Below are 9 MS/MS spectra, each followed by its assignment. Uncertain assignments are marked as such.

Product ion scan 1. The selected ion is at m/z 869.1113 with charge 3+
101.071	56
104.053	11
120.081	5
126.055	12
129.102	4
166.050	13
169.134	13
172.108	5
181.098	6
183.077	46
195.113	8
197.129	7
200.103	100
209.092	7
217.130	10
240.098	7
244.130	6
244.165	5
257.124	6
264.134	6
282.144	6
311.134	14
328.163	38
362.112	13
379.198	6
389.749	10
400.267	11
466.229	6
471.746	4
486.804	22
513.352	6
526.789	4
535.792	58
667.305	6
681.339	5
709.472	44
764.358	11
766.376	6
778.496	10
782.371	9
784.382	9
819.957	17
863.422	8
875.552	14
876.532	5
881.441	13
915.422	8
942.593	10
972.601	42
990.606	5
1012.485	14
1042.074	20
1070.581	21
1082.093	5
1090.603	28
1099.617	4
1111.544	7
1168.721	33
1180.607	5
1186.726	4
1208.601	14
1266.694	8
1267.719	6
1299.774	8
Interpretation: AQQPPPSSSQTVMPVPPS(ph)PVIRPK
Assignment confidence: 0.99
Explained peaks: 244.165: y2, 400.267: y3, 513.352: y4, 709.472: y6, 1070.581: y9, 535.792: y9++, 1266.694: y11, 200.103: b2, 328.163: b3, 1208.601: b12, 129.102: y1-H2O, 778.496: y7-H3PO4, 389.749: y7-H3PO4++, 875.552: y8-H3PO4, 972.601: y9-H3PO4, 486.804: y9-H3PO4++, 526.789: y9-H2O++, 1168.721: y11-H3PO4, 1299.774: y12-H3PO4, 1042.074: y20-H3PO4++, 1090.603: y21-H3PO4++, 183.077: b2-NH3, 311.134: b3-NH3, 172.108: a2, 169.134: internal-PV-CO, 195.113: internal-PP, 197.129: internal-PV, 257.124: internal-QQ, 264.134: internal-PPS-H2O, 282.144: internal-PPS, 362.112: internal-PPS(ph), 379.198: internal-PPPS, 466.229: internal-PPPSS, 101.071: imm Q, 104.053: imm M

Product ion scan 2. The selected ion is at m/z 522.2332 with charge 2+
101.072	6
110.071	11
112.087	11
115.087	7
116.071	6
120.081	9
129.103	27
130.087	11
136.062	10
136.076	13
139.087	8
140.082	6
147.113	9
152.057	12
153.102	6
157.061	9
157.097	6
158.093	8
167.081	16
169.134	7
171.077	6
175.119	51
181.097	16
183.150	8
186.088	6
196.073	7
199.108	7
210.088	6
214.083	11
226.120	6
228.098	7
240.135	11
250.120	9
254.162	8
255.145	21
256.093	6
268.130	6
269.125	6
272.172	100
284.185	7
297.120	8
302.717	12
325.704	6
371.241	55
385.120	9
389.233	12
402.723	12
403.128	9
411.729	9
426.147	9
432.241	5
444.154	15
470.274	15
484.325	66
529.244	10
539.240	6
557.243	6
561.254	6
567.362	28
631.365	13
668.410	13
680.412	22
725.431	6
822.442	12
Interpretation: SS(ph)GTM(ox)IVPR
Assignment confidence: 0.80
Other contenders: S(ph)SGTM(ox)IVPR, 0.15
Explained peaks for the leading candidate: 175.119: y1, 272.172: y2, 371.241: y3, 484.325: y4, 631.365: y5, 158.093: y1-NH3, 254.162: y2-H2O, 255.145: y2-NH3, 567.362: y5-CH4SO, 668.410: y6-CH4SO, 725.431: y7-CH4SO, 157.061: b2-H3PO4, 214.083: b3-H3PO4, 112.087: imm R-NH3

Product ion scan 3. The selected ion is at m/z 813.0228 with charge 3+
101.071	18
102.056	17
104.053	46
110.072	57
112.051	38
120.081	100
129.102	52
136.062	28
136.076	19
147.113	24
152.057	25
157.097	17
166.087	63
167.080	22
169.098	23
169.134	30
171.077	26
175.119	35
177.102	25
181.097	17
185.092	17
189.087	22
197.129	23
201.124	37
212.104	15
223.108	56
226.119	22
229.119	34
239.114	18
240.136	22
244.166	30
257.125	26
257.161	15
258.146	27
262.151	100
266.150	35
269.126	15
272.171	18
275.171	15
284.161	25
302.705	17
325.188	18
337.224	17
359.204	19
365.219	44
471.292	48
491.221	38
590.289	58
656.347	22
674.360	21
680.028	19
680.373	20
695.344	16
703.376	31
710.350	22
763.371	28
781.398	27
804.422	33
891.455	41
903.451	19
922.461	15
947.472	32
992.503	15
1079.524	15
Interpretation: EATQS(ph)PVLT(ph)PSSSTSTLVNDSR
Assignment confidence: 0.45
Other contenders: EATQS(ph)PVLTPS(ph)SSTSTLVNDSR, 0.10; EATQS(ph)PVLTPSS(ph)STSTLVNDSR, 0.10; EAT(ph)QSPVLT(ph)PSSSTSTLVNDSR, 0.05
Explained peaks for the leading candidate: 175.119: y1, 262.151: y2, 491.221: y4, 590.289: y5, 703.376: y6, 804.422: y7, 891.455: y8, 992.503: y9, 1079.524: y10, 102.056: a1, 101.071: imm Q

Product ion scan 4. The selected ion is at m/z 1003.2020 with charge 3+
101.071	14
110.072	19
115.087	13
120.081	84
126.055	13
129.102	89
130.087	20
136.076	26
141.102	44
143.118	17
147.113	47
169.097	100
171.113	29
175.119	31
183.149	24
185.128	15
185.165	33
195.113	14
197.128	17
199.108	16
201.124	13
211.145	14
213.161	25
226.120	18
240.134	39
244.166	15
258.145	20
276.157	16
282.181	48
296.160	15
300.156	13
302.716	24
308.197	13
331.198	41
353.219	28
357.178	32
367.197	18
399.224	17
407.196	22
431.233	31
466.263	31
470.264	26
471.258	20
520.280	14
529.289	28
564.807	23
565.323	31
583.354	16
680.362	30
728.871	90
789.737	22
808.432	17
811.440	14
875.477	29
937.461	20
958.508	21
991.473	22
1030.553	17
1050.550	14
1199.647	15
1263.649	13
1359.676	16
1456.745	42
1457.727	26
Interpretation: LVGNNALEFVAAPALAPPTAVVDQELMEK
Assignment confidence: 0.90
Explained peaks: 147.113: y1, 276.157: y2, 407.196: y3, 520.280: y4, 991.473: y8, 1359.676: y12, 1456.745: y13, 728.871: y13++, 213.161: b2, 811.440: b8, 958.508: b9, 1199.647: b12, 129.102: y1-H2O, 130.087: y1-NH3, 258.145: y2-H2O, 367.197: b4-NH3, 185.165: a2, 240.134: internal-AAP, 282.181: internal-PAL, 296.160: internal-PPT, 353.219: internal-APAL, 101.071: imm Q, 120.081: imm F

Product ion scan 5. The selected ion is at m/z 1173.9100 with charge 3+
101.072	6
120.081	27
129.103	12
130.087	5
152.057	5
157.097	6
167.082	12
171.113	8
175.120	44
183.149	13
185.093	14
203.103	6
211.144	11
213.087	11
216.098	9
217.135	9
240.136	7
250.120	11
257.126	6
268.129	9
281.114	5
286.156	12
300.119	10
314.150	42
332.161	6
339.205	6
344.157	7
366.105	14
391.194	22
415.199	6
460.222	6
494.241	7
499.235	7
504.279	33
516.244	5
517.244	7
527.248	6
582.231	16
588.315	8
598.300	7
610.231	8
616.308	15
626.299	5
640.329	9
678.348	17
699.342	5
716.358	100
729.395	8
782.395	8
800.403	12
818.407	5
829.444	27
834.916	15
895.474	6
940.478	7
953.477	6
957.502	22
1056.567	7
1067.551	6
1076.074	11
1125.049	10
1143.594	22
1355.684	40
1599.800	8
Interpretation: TTPSFGAGVLASQQPLPTS(ph)PFPDSVQLPDITDR
Assignment confidence: 0.80
Other contenders: TTPSFGAGVLAS(ph)QQPLPTSPFPDSVQLPDITDR, 0.05
Explained peaks for the leading candidate: 175.120: y1, 391.194: y3, 504.279: y4, 716.358: y6, 829.444: y7, 957.502: y8, 1056.567: y9, 1143.594: y10, 1355.684: y12, 678.348: y12++, 1599.800: y14, 800.403: y14++, 203.103: b2, 818.407: b9, 940.478: y8-NH3, 834.916: y15-H3PO4++, 185.093: b2-H2O, 516.244: b5-H2O, 129.103: internal-GV-CO, 157.097: internal-GV, 183.149: internal-PL-CO, 211.144: internal-PL, 213.087: internal-PD, 216.098: internal-SQ, 257.126: internal-QQ, 300.119: internal-PDS, 314.150: internal-PSF-H2O, 332.161: internal-PSF, 339.205: internal-QPL, 344.157: internal-SQQ, 366.105: internal-PTS(ph), 460.222: internal-PSFGA, 517.244: internal-PSFGAG, 527.248: internal-PDSVQ, 610.231: internal-PTS(ph)PF, 640.329: internal-PDSVQL, 101.072: imm Q, 120.081: imm F

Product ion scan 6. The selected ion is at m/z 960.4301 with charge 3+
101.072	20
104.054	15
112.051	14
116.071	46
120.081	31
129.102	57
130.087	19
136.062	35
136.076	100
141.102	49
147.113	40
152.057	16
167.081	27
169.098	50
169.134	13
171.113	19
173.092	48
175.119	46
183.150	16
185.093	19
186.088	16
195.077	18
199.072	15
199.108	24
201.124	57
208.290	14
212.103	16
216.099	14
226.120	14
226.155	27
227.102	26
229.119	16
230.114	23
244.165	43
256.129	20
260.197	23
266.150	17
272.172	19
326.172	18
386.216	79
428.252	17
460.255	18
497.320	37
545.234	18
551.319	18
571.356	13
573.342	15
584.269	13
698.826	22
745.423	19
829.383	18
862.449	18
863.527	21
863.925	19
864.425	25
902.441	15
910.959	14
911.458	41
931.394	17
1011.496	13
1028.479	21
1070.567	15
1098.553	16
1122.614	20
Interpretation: RADSDVGQMT(ph)LQTPPSSPGSSAAGDPNR
Assignment confidence: 0.70
Other contenders: RADSDVGQMTLQT(ph)PPSSPGSSAAGDPNR, 0.15
Explained peaks for the leading candidate: 175.119: y1, 386.216: y3, 1028.479: y11, 698.826: y15++, 545.234: b5, 829.383: b8, 101.072: imm Q, 104.054: imm M

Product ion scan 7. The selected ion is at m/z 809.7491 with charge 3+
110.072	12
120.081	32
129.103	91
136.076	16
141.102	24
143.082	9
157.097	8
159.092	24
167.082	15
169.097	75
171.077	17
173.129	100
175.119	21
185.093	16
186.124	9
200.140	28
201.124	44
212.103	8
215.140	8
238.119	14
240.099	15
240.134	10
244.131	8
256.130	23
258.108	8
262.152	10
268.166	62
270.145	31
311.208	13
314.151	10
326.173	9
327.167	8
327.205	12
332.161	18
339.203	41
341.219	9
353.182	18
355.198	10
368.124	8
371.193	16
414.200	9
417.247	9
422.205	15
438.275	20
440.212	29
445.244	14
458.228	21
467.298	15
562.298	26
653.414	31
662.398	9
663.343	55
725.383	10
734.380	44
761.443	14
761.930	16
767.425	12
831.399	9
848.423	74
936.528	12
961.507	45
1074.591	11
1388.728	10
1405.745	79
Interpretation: SLS(ph)TSPAVAKPSFILNATSNVSR
Assignment confidence: 0.55
Other contenders: SLSTS(ph)PAVAKPSFILNATSNVSR, 0.30; SLST(ph)SPAVAKPSFILNATSNVSR, 0.05
Explained peaks for the leading candidate: 175.119: y1, 262.152: y2, 562.298: y5, 663.343: y6, 734.380: y7, 848.423: y8, 961.507: y9, 1074.591: y10, 1405.745: y13, 767.425: y14++, 936.528: y18++, 201.124: b2, 368.124: b3, 831.399: y8-NH3, 1388.728: y13-NH3, 270.145: b3-H3PO4, 371.193: b4-H3PO4, 458.228: b5-H3PO4, 725.383: b8-H3PO4, 173.129: a2, 141.102: internal-PA-CO, 157.097: internal-SP-CO, 167.082: internal-SP-H2O, 169.097: internal-PA, 185.093: internal-SP, 200.140: internal-AK, 238.119: internal-SPA-H2O, 256.130: internal-SPA, 268.166: internal-PAV, 314.151: internal-PSF-H2O, 332.161: internal-PSF, 339.203: internal-PAVA, 341.219: internal-ILN, 355.198: internal-SPAV, 445.244: internal-PSFI, 467.298: internal-PAVAK, 120.081: imm F

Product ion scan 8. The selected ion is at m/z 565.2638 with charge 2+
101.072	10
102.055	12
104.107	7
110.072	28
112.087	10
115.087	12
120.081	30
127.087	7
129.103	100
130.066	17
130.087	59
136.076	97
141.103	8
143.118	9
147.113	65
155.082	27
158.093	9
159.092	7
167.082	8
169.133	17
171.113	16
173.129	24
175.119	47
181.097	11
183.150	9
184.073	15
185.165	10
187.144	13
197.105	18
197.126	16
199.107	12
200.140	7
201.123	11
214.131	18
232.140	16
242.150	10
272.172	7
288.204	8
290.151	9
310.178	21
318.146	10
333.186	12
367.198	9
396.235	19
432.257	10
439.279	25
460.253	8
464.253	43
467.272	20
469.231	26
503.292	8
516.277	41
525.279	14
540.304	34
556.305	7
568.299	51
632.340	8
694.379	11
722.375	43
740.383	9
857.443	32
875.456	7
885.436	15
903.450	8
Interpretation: GRWS(ph)VPGYK
Assignment confidence: 0.98
Explained peaks: 147.113: y1, 310.178: y2, 367.198: y3, 464.253: y4, 214.131: b2, 129.103: y1-H2O, 130.087: y1-NH3, 632.340: y6-H3PO4, 197.105: b2-NH3, 469.231: b4-H3PO4, 568.299: b5-H3PO4, 722.375: b7-H3PO4, 885.436: b8-H3PO4, 516.277: prec-H3PO4++, 127.087: internal-PG-CO, 155.082: internal-PG, 318.146: internal-PGY, 112.087: imm R-NH3, 136.076: imm Y, 159.092: imm W

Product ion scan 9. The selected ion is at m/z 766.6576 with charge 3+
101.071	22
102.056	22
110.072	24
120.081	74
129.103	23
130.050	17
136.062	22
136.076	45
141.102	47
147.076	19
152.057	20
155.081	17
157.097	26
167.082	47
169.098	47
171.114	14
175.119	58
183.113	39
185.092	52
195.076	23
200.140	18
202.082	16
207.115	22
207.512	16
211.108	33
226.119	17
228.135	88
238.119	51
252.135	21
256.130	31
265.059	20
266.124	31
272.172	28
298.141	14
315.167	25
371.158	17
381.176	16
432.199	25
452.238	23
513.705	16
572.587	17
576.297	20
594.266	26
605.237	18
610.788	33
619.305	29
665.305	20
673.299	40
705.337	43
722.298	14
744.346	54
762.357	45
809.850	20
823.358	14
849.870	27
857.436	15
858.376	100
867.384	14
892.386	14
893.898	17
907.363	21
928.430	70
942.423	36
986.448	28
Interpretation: HQPS(ph)PPVSFSQPS(ph)PAGSMGSR
Assignment confidence: 0.90
Explained peaks: 175.119: y1, 594.266: y6, 665.305: y7, 762.357: y8, 513.705: y10++, 266.124: b2, 823.358: b7, 744.346: y8-H2O, 928.430: y10-H3PO4, 432.199: b4-H3PO4, 226.119: internal-PAG, 101.071: imm Q, 110.072: imm H, 120.081: imm F

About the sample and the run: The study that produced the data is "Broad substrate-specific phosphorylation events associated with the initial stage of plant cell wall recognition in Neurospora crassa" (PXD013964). The sample under study is from Neurospora crassa. The digestion used trypsin. Measured on Q Exactive.